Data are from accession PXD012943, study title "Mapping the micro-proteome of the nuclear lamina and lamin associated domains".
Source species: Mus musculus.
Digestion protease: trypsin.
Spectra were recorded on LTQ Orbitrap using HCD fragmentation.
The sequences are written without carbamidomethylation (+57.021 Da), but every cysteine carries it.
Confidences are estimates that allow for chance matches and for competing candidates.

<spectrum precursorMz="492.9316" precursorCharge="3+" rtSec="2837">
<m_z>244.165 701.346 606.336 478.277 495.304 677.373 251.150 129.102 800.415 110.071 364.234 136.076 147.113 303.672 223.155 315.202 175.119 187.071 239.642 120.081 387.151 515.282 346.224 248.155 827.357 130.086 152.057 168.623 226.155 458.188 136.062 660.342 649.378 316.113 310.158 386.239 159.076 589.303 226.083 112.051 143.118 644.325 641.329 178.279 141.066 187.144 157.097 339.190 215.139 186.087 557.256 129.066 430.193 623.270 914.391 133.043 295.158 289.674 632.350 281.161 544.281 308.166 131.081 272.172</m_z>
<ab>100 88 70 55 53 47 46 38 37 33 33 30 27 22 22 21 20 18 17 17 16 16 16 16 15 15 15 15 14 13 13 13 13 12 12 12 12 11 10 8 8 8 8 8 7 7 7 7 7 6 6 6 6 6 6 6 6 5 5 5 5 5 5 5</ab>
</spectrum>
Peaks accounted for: y1 +K 147.113 | y2 +P 244.165 | y3 +A 315.202 | y4 +A 386.239 | y5 +E 515.282 | y6 +E 644.325 | y7 +G 701.346 | y8 +V 800.415 | b2 +HL 251.150 | b3 +L 364.234 | b4 +N 478.277 | b4++ 239.642 | b5 +Q 606.336 | b5++ 303.672 | b6 +A 677.373 | b6++ 339.190 | y1-H2O 129.102 | y1-NH3 130.086 | y2-H2O 226.155 | b3-H2O 346.224 | b5-NH3 589.303 | b5-NH3++ 295.158 | b6-NH3 660.342 | a2 223.155 | a6 649.378 | int(VG) 157.097 | int(GE-CO) 159.076 | int(GE) 187.071 | int(GEE) 316.113 | int(GEEA) 387.151 | imm(H) 110.071
Ranking:
  HLLNQAVGEEAAPK | 99%
Modified residues: none; Calculated mass: 1475.7732 Da; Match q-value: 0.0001; Protein match: Nuclear speckle splicing regulatory protein 1 (Nsrp1, Q5NCR9); Residues: 185-198; Protein's organism: Mus musculus; Precursor neutral mass: 1475.773 Da